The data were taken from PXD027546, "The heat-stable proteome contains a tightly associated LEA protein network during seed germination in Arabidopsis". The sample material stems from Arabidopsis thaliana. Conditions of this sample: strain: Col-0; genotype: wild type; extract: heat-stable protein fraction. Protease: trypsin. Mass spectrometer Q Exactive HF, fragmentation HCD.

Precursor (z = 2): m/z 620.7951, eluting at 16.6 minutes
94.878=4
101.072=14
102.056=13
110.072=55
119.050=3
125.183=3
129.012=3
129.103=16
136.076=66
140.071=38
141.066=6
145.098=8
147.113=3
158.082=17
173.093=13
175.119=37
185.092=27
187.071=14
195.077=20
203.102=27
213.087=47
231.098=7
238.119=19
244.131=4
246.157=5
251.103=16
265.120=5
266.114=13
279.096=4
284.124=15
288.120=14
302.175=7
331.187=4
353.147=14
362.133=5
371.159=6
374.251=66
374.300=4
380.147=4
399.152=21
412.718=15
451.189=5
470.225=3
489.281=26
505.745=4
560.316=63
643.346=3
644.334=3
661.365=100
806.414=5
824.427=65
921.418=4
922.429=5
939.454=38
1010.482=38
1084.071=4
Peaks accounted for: y1 +R 175.119, y2 +A 246.157, y3 +K 374.251, y4 +D 489.281, y5 +A 560.316, y6 +T 661.365, y6++ 331.187, y7 +Y 824.427, y7++ 412.718, y8 +D 939.454, y8++ 470.225, y9 +A 1010.482, y9++ 505.745, b2 +ET 231.098, y6-H2O 643.346, y6-NH3 644.334, y7-H2O 806.414, y8-NH3 922.429, b2-H2O 213.087, b3-H2O 284.124, b4-H2O 399.152, a1 102.056, a2 203.102, internal TA-CO 145.098, internal TA 173.093, internal AD 187.071, internal DK 244.131, internal DY-CO 251.103, internal YT 265.120, internal DY 279.096, internal TAD 288.120, internal DYT-H2O 362.133, internal DYT 380.147, imm Y 136.076
Peptide call: ETADYTADKAR
How sure: confident, 99%
PTMs: none | Molecular formula: C51H81N15O21 | Calculated mass: 1239.5731 Da | Precursor error: +2.0 ppm | Intensity explained: 73% | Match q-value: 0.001 | Observed mass: 1239.576 Da | Stretches of unproven order: E1-T2